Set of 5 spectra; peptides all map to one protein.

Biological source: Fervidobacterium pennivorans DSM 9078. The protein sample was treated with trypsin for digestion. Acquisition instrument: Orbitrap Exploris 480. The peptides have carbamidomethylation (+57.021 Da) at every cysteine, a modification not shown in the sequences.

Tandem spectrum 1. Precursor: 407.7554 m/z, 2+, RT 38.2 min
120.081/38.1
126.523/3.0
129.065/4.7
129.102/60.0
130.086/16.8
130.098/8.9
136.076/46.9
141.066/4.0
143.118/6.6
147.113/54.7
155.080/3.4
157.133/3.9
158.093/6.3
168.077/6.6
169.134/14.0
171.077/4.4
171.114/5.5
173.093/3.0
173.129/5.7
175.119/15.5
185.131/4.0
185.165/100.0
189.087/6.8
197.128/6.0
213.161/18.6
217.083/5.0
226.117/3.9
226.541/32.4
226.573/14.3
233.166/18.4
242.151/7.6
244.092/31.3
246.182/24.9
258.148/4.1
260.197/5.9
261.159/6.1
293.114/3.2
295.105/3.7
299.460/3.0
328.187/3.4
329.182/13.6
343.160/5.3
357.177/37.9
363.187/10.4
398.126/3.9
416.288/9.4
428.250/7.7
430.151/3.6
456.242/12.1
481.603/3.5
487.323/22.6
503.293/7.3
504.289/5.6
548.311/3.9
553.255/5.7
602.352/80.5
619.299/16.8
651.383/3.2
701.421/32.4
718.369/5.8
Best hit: LVDAGLVK [near certain]
Peaks accounted for: [(185.165, "a2"), (602.352, "y6"), (129.102, "y1-H2O"), (147.113, "y1"), (357.177, "DAGL internal"), (701.421, "y7"), (244.092, "DAG internal"), (246.182, "y2"), (487.323, "y5"), (213.161, "b2"), (130.086, "y1-NH3"), (456.242, "b5"), (416.288, "y4"), (428.250, "a5"), (242.151, "AGL internal"), (143.118, "GL-CO internal"), (171.114, "GL internal"), (343.160, "VDAG internal"), (129.065, "AG internal"), (328.187, "b3")]

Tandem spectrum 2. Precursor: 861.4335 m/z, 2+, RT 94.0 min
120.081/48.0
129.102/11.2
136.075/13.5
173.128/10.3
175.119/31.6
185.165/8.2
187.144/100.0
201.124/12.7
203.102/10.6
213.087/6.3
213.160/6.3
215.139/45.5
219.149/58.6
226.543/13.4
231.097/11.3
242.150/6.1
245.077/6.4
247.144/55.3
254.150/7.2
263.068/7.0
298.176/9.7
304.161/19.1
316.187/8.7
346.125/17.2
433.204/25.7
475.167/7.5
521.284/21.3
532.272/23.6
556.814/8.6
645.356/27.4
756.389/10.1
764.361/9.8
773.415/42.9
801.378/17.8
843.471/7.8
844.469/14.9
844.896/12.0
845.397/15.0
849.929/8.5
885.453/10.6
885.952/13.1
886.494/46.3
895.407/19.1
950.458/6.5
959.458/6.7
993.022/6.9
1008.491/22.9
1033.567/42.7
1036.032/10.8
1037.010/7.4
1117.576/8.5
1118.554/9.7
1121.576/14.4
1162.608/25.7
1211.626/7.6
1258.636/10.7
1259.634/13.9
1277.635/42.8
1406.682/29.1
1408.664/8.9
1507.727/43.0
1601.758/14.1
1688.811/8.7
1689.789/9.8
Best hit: TLTEDEFLQLVEER [near certain]
Peaks accounted for: [(187.144, "a2"), (120.081, "imm. F"), (886.494, "y7"), (215.139, "b2"), (1507.727, "y12"), (773.415, "y6"), (1277.635, "y10"), (1033.567, "y8"), (175.119, "y1"), (1406.682, "y11"), (645.356, "y5"), (1162.608, "y9"), (433.204, "y3"), (532.272, "y4"), (304.161, "y2"), (346.125, "TED internal"), (1259.634, "y10-H2O"), (231.097, "TE internal"), (203.102, "TE-CO internal"), (756.389, "y6-NH3"), (298.176, "b3-H2O"), (316.187, "b3"), (185.165, "LV-CO internal"), (475.167, "TEDE internal"), (245.077, "ED internal"), (213.087, "TE-H2O internal"), (213.160, "LV internal"), (242.150, "LQ internal")]
Likely also present: VFVTAM[Oxidation]DISPMDHLLMQDAFQR, 3+, precursor 861.08. Ions: b2 247.144, y4 521.284, y7 895.407, y8 1008.491, y9 1121.576, y10 1258.636, y13 1601.758

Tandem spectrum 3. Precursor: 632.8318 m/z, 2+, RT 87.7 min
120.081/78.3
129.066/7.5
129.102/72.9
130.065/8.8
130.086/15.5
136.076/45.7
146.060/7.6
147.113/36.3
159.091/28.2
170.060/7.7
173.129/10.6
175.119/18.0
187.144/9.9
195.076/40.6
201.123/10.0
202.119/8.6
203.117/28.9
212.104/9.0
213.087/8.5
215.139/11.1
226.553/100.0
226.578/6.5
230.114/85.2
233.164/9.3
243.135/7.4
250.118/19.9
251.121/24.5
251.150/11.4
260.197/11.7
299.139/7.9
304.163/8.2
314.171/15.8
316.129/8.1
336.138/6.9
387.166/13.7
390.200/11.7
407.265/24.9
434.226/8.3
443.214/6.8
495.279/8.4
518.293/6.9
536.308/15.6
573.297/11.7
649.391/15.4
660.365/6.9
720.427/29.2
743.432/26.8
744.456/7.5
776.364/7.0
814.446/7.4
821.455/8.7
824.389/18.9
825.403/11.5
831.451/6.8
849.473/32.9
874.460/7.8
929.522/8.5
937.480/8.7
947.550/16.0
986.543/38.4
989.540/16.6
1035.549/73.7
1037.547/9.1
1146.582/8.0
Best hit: TQWEALEFLK [near certain]
Peaks accounted for: [(230.114, "b2"), (120.081, "imm. F"), (1035.549, "y8"), (129.102, "y1-H2O"), (147.113, "y1"), (849.473, "y7"), (720.427, "y6"), (159.091, "imm. W"), (407.265, "y3"), (314.171, "EAL internal"), (536.308, "y4"), (130.086, "y1-NH3"), (649.391, "y5"), (387.166, "WEA internal"), (260.197, "y2"), (390.200, "LEF internal"), (215.139, "LE-CO internal"), (212.104, "b2-H2O"), (202.119, "a2"), (213.087, "b2-NH3"), (316.129, "WE internal"), (1146.582, "y9-NH3"), (243.135, "LE internal"), (518.293, "y4-H2O"), (443.214, "EALE internal")]

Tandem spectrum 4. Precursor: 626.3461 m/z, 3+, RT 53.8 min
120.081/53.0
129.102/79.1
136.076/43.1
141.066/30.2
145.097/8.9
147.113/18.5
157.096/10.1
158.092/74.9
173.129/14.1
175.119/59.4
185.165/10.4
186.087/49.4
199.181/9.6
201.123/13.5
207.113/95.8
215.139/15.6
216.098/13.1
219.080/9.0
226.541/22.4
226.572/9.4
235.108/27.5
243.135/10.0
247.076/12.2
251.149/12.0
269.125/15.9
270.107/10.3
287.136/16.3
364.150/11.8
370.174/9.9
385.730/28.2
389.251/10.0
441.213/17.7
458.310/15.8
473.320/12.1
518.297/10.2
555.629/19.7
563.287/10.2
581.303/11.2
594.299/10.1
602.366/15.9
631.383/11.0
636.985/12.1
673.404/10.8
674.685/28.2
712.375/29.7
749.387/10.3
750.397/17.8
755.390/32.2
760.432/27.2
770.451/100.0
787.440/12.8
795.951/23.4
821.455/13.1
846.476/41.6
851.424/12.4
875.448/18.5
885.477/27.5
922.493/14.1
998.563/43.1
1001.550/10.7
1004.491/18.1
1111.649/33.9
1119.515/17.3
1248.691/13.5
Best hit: NATAGTLHLLDPAEVAKR [near certain]
Peaks accounted for: [(770.451, "y7"), (158.092, "a2"), (175.119, "y1"), (186.087, "b2"), (998.563, "y9"), (846.476, "y16^2"), (1111.649, "y10"), (385.730, "y7^2"), (885.477, "y8"), (760.432, "y14^2"), (795.951, "y15^2"), (287.136, "b3"), (269.125, "b3-H2O"), (602.366, "y5"), (215.139, "TL internal"), (787.440, "y15-NH3^2"), (473.320, "y4"), (251.149, "LH internal"), (673.404, "y6"), (270.107, "b3-NH3")]

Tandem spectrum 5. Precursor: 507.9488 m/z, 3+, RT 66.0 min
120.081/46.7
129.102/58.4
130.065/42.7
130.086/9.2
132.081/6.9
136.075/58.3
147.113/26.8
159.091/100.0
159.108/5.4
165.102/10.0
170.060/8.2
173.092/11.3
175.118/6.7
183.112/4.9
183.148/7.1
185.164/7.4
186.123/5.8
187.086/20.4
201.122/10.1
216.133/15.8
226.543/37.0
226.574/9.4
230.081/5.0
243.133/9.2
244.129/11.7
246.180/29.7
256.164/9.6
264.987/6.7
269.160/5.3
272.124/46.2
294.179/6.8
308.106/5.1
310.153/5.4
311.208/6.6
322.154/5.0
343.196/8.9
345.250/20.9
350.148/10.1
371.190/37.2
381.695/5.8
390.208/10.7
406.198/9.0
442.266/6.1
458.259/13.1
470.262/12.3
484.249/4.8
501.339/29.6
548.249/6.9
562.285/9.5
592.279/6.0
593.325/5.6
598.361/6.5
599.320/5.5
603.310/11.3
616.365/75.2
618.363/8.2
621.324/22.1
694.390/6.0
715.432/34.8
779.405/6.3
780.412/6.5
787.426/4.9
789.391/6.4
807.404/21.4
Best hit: SKLEYWVDGVVVK [near certain]
Peaks accounted for: [(159.091, "imm. W"), (616.365, "y6"), (129.102, "y1-H2O"), (136.075, "imm. Y"), (272.124, "VDG internal"), (371.190, "VDGV internal"), (715.432, "y7"), (246.180, "y2"), (501.339, "y5"), (147.113, "y1"), (621.324, "b5"), (807.404, "b6"), (345.250, "y3"), (216.133, "b2"), (458.259, "b4"), (603.310, "b5-H2O"), (350.148, "YW internal"), (256.164, "GVV internal"), (243.133, "LE internal"), (130.086, "y1-NH3"), (406.198, "LEY internal"), (311.208, "b3-H2O"), (598.361, "y6-H2O"), (789.391, "b6-H2O"), (779.405, "a6"), (592.279, "LEYW internal"), (593.325, "a5"), (322.154, "YW-CO internal")]

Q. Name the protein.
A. DNA ligase (ligA, H9UB41).

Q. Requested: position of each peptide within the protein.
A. NATAGTLHLLDPAEVAKR (197-214), TQWEALEFLK (233-242), SKLEYWVDGVVVK (273-285), LVDAGLVK (457-464), TLTEDEFLQLVEER (650-663).

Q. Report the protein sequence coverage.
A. 9% (63 of 672 residues).